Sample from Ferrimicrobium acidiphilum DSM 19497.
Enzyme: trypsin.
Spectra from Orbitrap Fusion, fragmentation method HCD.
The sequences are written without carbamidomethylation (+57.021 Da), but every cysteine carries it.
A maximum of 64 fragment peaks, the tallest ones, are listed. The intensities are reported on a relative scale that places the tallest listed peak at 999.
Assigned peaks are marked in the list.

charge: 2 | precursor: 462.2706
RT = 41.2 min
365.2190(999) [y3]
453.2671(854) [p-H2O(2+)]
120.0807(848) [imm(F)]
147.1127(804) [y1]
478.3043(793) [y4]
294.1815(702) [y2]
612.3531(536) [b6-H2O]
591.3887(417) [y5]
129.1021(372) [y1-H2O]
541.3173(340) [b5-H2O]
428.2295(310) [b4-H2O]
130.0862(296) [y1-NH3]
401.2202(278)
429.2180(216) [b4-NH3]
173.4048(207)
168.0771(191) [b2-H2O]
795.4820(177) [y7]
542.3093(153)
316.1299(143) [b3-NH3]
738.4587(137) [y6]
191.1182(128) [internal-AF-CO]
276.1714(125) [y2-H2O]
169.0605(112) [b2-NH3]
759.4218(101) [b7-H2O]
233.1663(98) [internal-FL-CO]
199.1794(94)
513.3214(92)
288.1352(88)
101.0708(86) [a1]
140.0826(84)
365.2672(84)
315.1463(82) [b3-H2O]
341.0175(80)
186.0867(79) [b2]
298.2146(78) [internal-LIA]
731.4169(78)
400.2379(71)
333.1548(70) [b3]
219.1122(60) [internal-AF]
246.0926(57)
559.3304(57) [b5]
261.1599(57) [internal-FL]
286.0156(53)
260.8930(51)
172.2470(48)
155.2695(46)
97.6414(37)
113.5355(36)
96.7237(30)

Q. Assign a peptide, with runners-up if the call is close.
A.
- QGFLIAFK [secure]

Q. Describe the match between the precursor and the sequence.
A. That is an error of -1.1 ppm, since the calculated m/z is 462.2711.